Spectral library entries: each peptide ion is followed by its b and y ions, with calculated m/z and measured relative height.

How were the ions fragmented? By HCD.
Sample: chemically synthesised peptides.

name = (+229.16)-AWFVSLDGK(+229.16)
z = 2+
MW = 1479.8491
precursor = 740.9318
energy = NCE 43
m/z & height & Ion \\
301.207 & 1000 & b1 \\
376.276 & 120 & y1 \\
433.297 & 930 & y2 \\
487.287 & 630 & b2 \\
548.324 & 180 & y3 \\
634.355 & 470 & b3 \\
661.408 & 100 & y4 \\
733.423 & 190 & b4 \\
748.440 & 220 & y5 \\
820.456 & 110 & b5 \\
847.509 & 100 & y6 \\
933.540 & 10 & b6 \\
994.577 & 60 & y7 \\
1048.567 & 60 & b7 \\
1180.656 & 30 & y8 \\

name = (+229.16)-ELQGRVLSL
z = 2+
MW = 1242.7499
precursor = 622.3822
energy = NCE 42
m/z & height & Ion \\
132.102 & 220 & y1 \\
219.134 & 600 & y2 \\
332.218 & 90 & y3 \\
359.213 & 930 & b1 \\
386.737 & 10 & y7^2+ \\
407.243 & 1000 & b5^2+ \\
443.279 & 100 & y8^2+ \\
456.777 & 170 & b6^2+ \\
472.297 & 610 & b2 \\
513.319 & 150 & b7^2+ \\
556.835 & 150 & b8^2+ \\
587.388 & 30 & y5 \\
600.355 & 490 & b3 \\
644.409 & 90 & y6 \\
657.377 & 190 & b4 \\
772.468 & 220 & y7 \\
813.478 & 10 & b5 \\
885.552 & 230 & y8 \\
912.546 & 10 & b6 \\

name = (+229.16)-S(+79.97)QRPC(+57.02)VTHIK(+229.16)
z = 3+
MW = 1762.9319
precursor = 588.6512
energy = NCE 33
m/z & height & Ion \\
313.713 & 210 & y3^2+ \\
341.168 & 1000 & b3^2+ \\
364.237 & 100 & y4^2+ \\
376.276 & 560 & y1 \\
389.694 & 20 & b4^2+ \\
397.169 & 350 & b1 \\
469.709 & 50 & b5^2+ \\
489.360 & 430 & y2 \\
493.786 & 20 & y6^2+ \\
519.244 & 120 & b6^2+ \\
542.313 & 940 & y7^2+ \\
569.768 & 60 & b7^2+ \\
620.363 & 130 & y8^2+ \\
626.419 & 270 & y3 \\
638.297 & 150 & b8^2+ \\
681.328 & 190 & b3 \\
684.393 & 610 & y9^2+ \\
694.839 & 70 & b9^2+ \\
727.466 & 150 & y4 \\
826.535 & 30 & y5 \\
1083.618 & 250 & y7 \\

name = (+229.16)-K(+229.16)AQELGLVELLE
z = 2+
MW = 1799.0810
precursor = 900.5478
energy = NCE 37
m/z & height & Ion \\
148.060 & 20 & y1 \\
261.145 & 60 & y2 \\
543.340 & 540 & b6^2+ \\
587.428 & 30 & b1 \\
599.882 & 780 & b7^2+ \\
649.416 & 550 & b8^2+ \\
658.465 & 10 & b2 \\
713.937 & 1000 & b9^2+ \\
770.479 & 120 & b10^2+ \\
786.524 & 20 & b3 \\
915.566 & 40 & b4 \\
1028.651 & 30 & b5 \\
1085.672 & 50 & b6 \\
1198.756 & 50 & b7 \\
1297.824 & 20 & b8 \\
1426.867 & 20 & b9 \\

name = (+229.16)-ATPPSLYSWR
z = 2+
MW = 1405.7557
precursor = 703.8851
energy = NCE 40
m/z & height & Ion \\
175.119 & 570 & y1 \\
301.207 & 1000 & b1 \\
361.198 & 110 & y2 \\
402.255 & 790 & b2 \\
448.230 & 80 & y3 \\
454.735 & 20 & y7^2+ \\
499.308 & 20 & b3 \\
503.261 & 50 & y8^2+ \\
611.294 & 100 & y4 \\
683.393 & 310 & b5 \\
724.378 & 40 & y5 \\
796.477 & 230 & b6 \\
811.410 & 90 & y6 \\
908.462 & 230 & y7 \\
959.540 & 70 & b7 \\
1005.515 & 560 & y8 \\
1046.572 & 60 & b8 \\
1106.563 & 120 & y9 \\
1232.651 & 50 & b9 \\

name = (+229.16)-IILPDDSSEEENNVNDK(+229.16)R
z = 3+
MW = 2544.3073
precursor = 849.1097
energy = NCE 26
m/z & height & Ion \\
175.119 & 50 & y1 \\
266.692 & 1000 & y2^2+ \\
324.206 & 20 & y3^2+ \\
343.254 & 210 & b1 \\
381.227 & 10 & y4^2+ \\
430.761 & 10 & y5^2+ \\
456.338 & 170 & b2 \\
487.783 & 20 & y6^2+ \\
532.377 & 70 & y2 \\
544.804 & 130 & y7^2+ \\
569.422 & 270 & b3 \\
609.325 & 80 & y8^2+ \\
673.847 & 80 & y9^2+ \\
738.368 & 10 & y10^2+ \\
761.447 & 20 & y4 \\
781.502 & 80 & b5 \\
781.884 & 10 & y11^2+ \\
825.400 & 340 & y12^2+ \\
882.914 & 160 & y13^2+ \\
896.529 & 120 & b6 \\
940.427 & 10 & y14^2+ \\
983.561 & 10 & b7 \\
988.953 & 350 & y15^2+ \\
1045.495 & 120 & y16^2+ \\
1102.037 & 170 & y17^2+ \\
1186.105 & 40 & b17^2+ \\
1199.636 & 30 & b9 \\

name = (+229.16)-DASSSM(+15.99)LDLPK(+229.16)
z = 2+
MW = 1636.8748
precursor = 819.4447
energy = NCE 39
m/z & height & Ion \\
345.197 & 320 & b1 \\
376.276 & 320 & y1 \\
416.234 & 170 & b2 \\
473.328 & 1000 & y2 \\
503.266 & 160 & b3 \\
586.413 & 420 & y3 \\
590.298 & 110 & b4 \\
677.330 & 150 & b5 \\
701.440 & 70 & y4 \\
814.524 & 40 & y5 \\
824.366 & 30 & b6 \\
1052.477 & 60 & b8 \\
1165.561 & 20 & b9 \\

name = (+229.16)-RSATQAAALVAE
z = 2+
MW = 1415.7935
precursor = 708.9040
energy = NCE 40
m/z & height & Ion \\
148.060 & 110 & y1 \\
219.098 & 120 & y2 \\
386.271 & 10 & b1 \\
422.746 & 340 & b6^2+ \\
458.264 & 900 & b7^2+ \\
493.783 & 1000 & b8^2+ \\
550.325 & 190 & b9^2+ \\
599.859 & 20 & b10^2+ \\
645.388 & 20 & b4 \\
773.447 & 30 & b5 \\
844.484 & 50 & b6 \\
915.521 & 100 & b7 \\
986.558 & 230 & b8 \\
1099.642 & 80 & b9 \\

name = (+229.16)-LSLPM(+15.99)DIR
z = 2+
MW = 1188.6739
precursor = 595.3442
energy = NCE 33
m/z & height & Ion \\
175.119 & 80 & y1 \\
288.203 & 1000 & y2 \\
343.254 & 60 & b1 \\
430.286 & 50 & b2 \\
543.370 & 150 & b3 \\
647.318 & 10 & y5 \\
847.434 & 20 & y7 \\
902.485 & 130 & b6 \\

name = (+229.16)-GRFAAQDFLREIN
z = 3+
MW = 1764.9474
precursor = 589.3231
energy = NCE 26
m/z & height & Ion \\
133.061 & 154 & y1 \\
222.150 & 51 & b2^2+ \\
322.690 & 51 & y5^2+ \\
331.203 & 26 & b4^2+ \\
430.751 & 51 & b6^2+ \\
488.264 & 1000 & b7^2+ \\
561.798 & 77 & b8^2+ \\
618.340 & 77 & b9^2+ \\
644.373 & 128 & y5 \\
791.441 & 256 & y6 \\
906.468 & 51 & y7 \\